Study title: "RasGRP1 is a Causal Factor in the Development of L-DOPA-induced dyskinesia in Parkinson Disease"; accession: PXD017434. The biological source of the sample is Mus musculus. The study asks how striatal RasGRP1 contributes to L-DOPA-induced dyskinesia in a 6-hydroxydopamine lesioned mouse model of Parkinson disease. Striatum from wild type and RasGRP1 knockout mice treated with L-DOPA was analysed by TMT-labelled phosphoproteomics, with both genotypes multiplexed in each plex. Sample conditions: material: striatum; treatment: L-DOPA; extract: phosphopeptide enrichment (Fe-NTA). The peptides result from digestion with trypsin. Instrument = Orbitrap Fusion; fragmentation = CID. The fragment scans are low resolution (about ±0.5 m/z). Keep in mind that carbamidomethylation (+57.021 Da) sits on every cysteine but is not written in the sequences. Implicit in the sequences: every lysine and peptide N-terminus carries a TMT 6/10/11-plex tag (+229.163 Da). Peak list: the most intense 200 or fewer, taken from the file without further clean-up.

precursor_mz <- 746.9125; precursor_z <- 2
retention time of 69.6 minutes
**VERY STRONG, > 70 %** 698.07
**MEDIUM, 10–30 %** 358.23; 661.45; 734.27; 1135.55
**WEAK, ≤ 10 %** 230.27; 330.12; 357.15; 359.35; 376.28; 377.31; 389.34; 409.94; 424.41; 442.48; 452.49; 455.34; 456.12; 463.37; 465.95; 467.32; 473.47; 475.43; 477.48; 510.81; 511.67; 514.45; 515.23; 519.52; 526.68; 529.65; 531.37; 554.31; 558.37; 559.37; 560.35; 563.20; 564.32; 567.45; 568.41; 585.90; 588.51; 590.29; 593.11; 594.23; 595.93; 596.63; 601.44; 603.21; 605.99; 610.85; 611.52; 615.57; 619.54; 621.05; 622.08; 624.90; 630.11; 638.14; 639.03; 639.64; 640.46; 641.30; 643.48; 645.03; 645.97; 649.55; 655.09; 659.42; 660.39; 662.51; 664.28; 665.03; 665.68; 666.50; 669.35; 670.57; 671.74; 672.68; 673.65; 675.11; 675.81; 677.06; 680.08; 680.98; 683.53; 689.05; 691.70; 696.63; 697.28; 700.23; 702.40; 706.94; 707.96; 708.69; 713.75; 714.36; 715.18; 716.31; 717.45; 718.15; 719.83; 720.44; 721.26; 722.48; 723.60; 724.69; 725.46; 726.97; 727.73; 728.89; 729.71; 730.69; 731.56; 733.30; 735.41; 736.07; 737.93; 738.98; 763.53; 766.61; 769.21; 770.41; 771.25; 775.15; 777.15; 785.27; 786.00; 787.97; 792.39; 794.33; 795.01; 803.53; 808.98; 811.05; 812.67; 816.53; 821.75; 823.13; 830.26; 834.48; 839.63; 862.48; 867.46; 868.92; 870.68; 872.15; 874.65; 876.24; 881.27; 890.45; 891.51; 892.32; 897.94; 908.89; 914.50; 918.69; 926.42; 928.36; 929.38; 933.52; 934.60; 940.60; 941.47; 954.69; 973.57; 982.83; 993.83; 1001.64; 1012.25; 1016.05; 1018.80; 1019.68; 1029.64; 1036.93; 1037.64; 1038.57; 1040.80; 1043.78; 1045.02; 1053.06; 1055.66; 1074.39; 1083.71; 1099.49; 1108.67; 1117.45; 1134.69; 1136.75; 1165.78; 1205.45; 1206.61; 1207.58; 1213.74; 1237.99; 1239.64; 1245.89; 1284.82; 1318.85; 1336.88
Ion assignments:
| m/z | ion |
|---|---|
| 661.45 | y4+ |
| 1135.55 | y8+ |
| 568.41 | y8++ |
| 358.23 | b1+ |
| 1037.64 | y8-H3PO4+ |
| 519.52 | y8-H3PO4++ |
| 734.27 | b5-H3PO4+ |
| 698.07 | parent-H3PO4++ |
| 737.93 | parent-H2O++ |
| 359.35 | b1+ isotope |
| 662.51 | y4+ isotope |
| 735.41 | b5-H3PO4+ isotope |
| 1038.57 | y8-H3PO4+ isotope |
Ranking:
- QPPIS[+79.9663]PTSK, 98%
Error: +0.0 ppm
Cleavages seen: 2 of 8
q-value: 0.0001